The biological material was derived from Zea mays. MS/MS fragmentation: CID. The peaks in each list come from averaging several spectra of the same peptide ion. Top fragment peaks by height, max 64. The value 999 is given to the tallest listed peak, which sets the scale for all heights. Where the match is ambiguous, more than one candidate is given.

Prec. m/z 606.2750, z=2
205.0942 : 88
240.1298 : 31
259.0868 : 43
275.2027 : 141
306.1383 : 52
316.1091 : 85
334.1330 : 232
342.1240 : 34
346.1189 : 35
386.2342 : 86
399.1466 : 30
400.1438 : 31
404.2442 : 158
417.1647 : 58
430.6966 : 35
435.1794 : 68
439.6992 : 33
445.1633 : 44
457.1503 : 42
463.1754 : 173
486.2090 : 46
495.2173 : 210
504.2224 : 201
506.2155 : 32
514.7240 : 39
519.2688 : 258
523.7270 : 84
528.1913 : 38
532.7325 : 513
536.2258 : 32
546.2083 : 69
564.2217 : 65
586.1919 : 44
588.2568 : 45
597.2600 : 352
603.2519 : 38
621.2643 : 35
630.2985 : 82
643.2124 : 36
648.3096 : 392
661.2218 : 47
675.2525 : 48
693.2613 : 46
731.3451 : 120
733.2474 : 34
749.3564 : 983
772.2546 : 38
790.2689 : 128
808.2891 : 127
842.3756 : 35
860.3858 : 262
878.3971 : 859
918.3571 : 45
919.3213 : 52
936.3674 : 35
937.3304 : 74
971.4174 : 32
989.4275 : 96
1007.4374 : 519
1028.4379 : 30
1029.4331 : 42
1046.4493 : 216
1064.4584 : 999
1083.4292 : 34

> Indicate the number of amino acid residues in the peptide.
10 residues long.

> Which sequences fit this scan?
FGEETEDEKK (near certain, 99%)

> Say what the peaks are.
| m/z | ion |
|---|---|
| 275.2027 | y2 +KK |
| 404.2442 | y3 +E |
| 519.2688 | y4 +D |
| 648.3096 | y5 +E |
| 749.3564 | y6 +T |
| 878.3971 | y7 +E |
| 439.6992 | y7(2+) |
| 1007.4374 | y8 +E |
| 504.2224 | y8(2+) |
| 1064.4584 | y9 +G |
| 532.7325 | y9(2+) |
| 205.0942 | b2 +FG |
| 334.1330 | b3 +E |
| 463.1754 | b4 +E |
| 564.2217 | b5 +T |
| 693.2613 | b6 +E |
| 808.2891 | b7 +D |
| 937.3304 | b8 +E |
| 386.2342 | y3-H2O |
| 630.2985 | y5-H2O |
| 731.3451 | y6-H2O |
| 860.3858 | y7-H2O |
| 430.6966 | y7-H2O(2+) |
| 989.4275 | y8-H2O |
| 495.2173 | y8-H2O(2+) |
| 1046.4493 | y9-H2O |
| 523.7270 | y9-H2O(2+) |
| 445.1633 | b4-H2O |
| 546.2083 | b5-H2O |
| 675.2525 | b6-H2O |
| 919.3213 | b8-H2O |
| 306.1383 | a3 |
| 435.1794 | a4 |
| 536.2258 | a5 |
| 597.2600 | prec-H2O(2+) |
| 259.0868 | int. EE |
| 316.1091 | int. GEE |
| 346.1189 | int. TED |

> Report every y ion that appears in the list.
y2, y3, y4, y5, y6, y7, y8 and y9.